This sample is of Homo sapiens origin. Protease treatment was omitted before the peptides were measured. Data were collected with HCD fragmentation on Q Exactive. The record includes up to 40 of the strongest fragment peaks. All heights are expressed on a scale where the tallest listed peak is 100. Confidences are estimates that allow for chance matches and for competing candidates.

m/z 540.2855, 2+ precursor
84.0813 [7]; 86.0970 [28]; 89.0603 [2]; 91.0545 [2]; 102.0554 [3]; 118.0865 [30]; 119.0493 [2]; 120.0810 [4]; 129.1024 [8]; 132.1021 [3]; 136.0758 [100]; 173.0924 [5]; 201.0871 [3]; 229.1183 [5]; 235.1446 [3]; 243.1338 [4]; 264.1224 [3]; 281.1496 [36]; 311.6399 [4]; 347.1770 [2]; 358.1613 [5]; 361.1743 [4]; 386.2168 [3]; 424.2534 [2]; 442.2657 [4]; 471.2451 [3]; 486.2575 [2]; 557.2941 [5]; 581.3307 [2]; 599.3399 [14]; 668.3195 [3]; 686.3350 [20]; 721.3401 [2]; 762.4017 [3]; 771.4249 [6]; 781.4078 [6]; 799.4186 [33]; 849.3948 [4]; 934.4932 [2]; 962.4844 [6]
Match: AEKLDEIYV, 90%; alternatively DLIQSELYV, 10%
More than one peptide fits the precursor and some of the fragments.
Molecular formula: C49H78N10O17
Calculated mass: 1078.5546 Da
Error: +1.7 ppm
Share of listed intensity explained: 83%
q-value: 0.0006
Taxon: Homo sapiens
Stretches of unproven order: A1-E2, K3-L4
Peaks accounted for for the leading candidate: {"84.08": "imm(K-NH3)", "86.10": "imm(L/I)", "102.06": "imm(E)", "118.09": "y1+", "136.08": "imm(Y)", "173.09": "a2+", "201.09": "b2+", "229.12": "int(LD)", "243.13": "int(EI)", "281.15": "y2+", "358.16": "int(LDE)", "424.25": "b4-H2O+", "442.27": "b4+", "471.25": "int(LDEI)", "486.26": "int(EKLD)", "557.29": "b5+", "668.32": "b6-H2O+", "686.34": "b6+", "771.42": "a7+", "781.41": "b7-H2O+", "799.42": "b7+", "934.49": "a8+", "962.48": "b8+"}